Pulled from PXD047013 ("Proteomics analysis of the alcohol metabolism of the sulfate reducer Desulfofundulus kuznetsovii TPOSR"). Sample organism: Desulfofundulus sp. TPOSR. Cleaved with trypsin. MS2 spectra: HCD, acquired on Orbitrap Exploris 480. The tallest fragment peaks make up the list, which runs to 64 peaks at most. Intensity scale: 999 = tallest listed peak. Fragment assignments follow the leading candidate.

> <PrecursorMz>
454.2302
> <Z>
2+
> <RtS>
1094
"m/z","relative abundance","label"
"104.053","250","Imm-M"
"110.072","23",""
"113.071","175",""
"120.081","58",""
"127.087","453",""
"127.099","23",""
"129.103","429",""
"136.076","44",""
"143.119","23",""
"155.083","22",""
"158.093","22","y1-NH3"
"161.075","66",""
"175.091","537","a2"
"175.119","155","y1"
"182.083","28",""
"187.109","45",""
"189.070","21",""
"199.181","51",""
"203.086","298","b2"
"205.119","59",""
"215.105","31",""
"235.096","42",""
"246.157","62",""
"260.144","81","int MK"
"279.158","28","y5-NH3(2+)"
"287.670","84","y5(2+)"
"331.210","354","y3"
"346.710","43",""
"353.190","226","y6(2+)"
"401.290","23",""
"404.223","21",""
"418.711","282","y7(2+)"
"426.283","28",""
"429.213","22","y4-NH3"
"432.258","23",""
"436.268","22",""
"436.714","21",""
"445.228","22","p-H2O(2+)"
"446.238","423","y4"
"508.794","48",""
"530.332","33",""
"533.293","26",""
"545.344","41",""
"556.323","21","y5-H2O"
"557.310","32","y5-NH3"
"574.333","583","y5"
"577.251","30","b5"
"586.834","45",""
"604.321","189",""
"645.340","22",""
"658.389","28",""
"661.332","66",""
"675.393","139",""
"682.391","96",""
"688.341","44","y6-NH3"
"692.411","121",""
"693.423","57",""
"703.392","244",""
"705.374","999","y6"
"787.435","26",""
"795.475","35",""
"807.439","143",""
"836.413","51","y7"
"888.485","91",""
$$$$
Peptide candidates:
#1 AMMKDGVR [confident, 99%]
PTMs: none; Monoisotopic mass: 906.4415 Da; Share of listed intensity explained: 58%; Measured neutral mass: 906.446 Da; Termini: one end was not made by the enzyme; Order taken from the database: G6-V7